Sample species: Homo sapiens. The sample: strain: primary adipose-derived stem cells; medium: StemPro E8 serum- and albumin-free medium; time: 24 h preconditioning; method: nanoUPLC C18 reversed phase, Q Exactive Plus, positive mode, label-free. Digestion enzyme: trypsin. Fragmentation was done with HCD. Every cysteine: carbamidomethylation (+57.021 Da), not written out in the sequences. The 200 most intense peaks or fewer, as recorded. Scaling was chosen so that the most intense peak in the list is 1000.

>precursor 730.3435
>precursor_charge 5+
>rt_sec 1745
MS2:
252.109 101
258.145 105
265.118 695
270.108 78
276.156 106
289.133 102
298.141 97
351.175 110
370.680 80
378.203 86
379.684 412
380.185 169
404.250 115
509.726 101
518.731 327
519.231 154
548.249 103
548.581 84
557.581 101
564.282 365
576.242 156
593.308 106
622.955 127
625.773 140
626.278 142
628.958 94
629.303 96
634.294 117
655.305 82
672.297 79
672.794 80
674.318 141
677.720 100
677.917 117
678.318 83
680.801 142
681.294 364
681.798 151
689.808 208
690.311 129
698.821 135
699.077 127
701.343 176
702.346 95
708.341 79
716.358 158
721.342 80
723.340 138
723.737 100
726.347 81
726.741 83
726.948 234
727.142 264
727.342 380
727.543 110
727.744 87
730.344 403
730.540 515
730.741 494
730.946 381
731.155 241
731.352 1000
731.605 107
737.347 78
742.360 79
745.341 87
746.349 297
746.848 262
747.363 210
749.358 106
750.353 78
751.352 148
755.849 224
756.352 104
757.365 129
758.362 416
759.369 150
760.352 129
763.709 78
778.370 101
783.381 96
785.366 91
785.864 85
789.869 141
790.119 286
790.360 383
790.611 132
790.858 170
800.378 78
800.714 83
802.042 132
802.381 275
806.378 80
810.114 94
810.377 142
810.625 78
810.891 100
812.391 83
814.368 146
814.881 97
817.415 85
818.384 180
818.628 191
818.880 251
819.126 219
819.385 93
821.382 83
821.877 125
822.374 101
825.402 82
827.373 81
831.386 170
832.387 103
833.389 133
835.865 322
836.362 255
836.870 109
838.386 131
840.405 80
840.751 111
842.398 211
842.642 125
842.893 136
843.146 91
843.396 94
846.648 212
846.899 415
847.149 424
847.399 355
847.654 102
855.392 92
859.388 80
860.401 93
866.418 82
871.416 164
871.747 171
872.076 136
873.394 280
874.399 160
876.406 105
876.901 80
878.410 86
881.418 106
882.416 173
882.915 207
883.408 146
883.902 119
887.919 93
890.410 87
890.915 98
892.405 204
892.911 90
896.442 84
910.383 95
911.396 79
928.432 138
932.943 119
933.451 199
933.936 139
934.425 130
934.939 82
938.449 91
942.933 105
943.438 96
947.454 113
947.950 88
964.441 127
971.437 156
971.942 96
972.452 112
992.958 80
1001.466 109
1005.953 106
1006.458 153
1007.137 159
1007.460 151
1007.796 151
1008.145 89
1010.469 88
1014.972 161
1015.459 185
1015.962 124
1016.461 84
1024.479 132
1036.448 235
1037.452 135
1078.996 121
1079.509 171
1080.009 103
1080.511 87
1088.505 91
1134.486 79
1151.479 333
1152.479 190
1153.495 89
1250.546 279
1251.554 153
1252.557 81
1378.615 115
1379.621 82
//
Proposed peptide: TYLNHCELHRDACLTGSKIQVDYDGHCKEK
Chance of being right: 99%
Modifications: only the fixed ones | Precursor error: +2.6 ppm | Cleavages seen: 20 of 29 | Protein's organism: Homo sapiens | Observed mass: 3646.681 Da | Order taken from the database: T1-Y2, N4-H5, C6-A12, E29-K30
Annotation: 265.118 b_2, 730.540 p^5+ M+1, 730.741 p^5+ M+2, 758.362 y_6, 379.684 y_6^2+, 730.344 p^5+, 730.946 p^5+ M+3, 727.342 p-NH3^5+ M+2, 564.282 y_4, 681.294 y_11-NH3^2+, 1151.479 y_9, 518.731 y_8^2+, 835.865 b_13^2+, 746.349 y_12^2+, 873.394 y_7, 1250.546 y_10, 727.142 p-NH3^5+ M+1, 746.848 y_12^2+ M+1, 836.362 b_13^2+ M+1, 1036.448 y_8, 726.948 p-NH3^5+, 755.849 b_12^2+, 689.808 y_11^2+, 882.915 y_15^2+ M+1, 892.405 b_14^2+, 933.451 y_16^2+ M+1, 1152.479 y_9 M+1, 701.343 y_5, 882.416 y_15^2+, 871.747 b_22^3+ M+1, 380.185 y_6^2+ M+1, 871.416 b_22^3+, 1014.972 b_17^2+, 874.399 y_7 M+1, 1007.137 y_25^3+, 576.242 y_9^2+, 971.437 b_16^2+, 519.231 y_8^2+ M+1, 1006.458 b_17-NH3^2+, 1251.554 y_10 M+1, 681.798 y_11-NH3^2+ M+1, 759.369 y_6 M+1, 626.278 y_10^2+ M+1, 680.801 y_11-H2O^2+, 625.773 y_10^2+, 933.936 b_15-H2O^2+, 872.076 b_22^3+ M+2, 1037.452 y_8 M+1, 934.425 b_15-NH3^2+, 690.311 y_11^2+ M+1, 757.365 b_19^3+, 1078.996 b_18^2+, 932.943 y_16^2+, 1378.615 y_11, 404.250 y_3, 972.452 b_16^2+ M+2, 351.175 y_5^2+, 727.543 p-NH3^5+ M+3, 836.870 b_13^2+ M+2, 276.156 y_2, 1005.953 b_17-H2O^2+, 258.145 y_2-H2O, 942.933 b_15^2+, 756.352 b_12^2+ M+1, 289.133 internal CK, 557.581 b_13^3+, 252.109 internal NH, 509.726 y_8-H2O^2+, 943.438 b_15^2+ M+1, 629.303 b_5, 971.942 b_16^2+ M+1, 702.346 y_5 M+1, 628.958 b_15^3+, 855.392 y_7-H2O, 892.911 b_14^2+ M+1, 378.203 b_3, 726.741 p-H2O^5+, 1379.621 y_11 M+1, 1252.557 y_10 M+2, 370.680 y_6-H2O^2+, 737.347 y_12-H2O^2+